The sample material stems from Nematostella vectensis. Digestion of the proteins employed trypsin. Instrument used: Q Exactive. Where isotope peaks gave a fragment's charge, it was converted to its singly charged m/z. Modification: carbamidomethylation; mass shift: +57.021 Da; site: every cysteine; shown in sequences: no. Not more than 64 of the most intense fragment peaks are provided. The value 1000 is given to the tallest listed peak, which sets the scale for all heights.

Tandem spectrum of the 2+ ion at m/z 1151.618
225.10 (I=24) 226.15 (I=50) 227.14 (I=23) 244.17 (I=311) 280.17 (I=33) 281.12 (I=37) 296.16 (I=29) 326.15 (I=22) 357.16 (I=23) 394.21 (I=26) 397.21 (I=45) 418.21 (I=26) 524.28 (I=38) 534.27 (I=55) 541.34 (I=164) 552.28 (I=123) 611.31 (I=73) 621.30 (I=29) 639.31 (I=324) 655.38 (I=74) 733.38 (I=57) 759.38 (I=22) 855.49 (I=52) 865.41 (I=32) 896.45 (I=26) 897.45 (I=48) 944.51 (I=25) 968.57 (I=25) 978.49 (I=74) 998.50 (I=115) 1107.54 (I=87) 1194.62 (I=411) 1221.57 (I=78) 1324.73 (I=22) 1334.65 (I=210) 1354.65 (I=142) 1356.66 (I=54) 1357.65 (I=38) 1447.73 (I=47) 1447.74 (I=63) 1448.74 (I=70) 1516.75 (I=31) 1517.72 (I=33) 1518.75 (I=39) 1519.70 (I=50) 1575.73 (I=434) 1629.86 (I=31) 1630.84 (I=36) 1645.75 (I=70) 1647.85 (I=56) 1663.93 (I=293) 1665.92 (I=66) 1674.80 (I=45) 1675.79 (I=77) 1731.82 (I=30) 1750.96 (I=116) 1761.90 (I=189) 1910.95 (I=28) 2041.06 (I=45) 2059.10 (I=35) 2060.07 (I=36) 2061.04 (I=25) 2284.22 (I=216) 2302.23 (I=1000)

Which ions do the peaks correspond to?
225.10: int. HS
226.15: y2-H2O+
227.14: b2+
244.17: y2+
296.16: b3-H2O+
326.15: int. STH
397.21: b4-H2O+
524.28: a5+
534.27: b5-H2O+
541.34: y5+
552.28: b5+
621.30: b6-H2O+
639.31: b6+
655.38: y6+
759.38: b14-NH3++
855.49: y8+
865.41: b8+
944.51: y17++
968.57: y9+
978.49: b9+
1107.54: b10+
1221.57: b11+
1334.65: b12+
1447.74: b13+
1448.74: b13+ isotope
1516.75: b14-H2O+
1629.86: b15-H2O+
1630.84: b15-NH3+
1647.85: b15+
1663.93: y15+
1750.96: y16+
1761.90: b16+
2041.06: b19-H2O+
2302.23: prec+

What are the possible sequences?
(ac)-ALSTHSPEIENLLSLNPSIPK
Posterior probability: 99%
Other contenders: -

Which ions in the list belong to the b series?
b2, b5, b6, b8, b9, b10, b11, b12, b13, b15 and b16.

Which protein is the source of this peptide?
Dihydropyrimidine dehydrogenase [NADP(+)] (NEMVEDRAFT_v1g190441, A7SJG5), residues 2 to 22.

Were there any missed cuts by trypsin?
No site was missed.

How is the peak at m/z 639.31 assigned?
The ion observed at m/z 639.31 is b6+. It represents the first 6 residues (ALSTHS), charge 1+.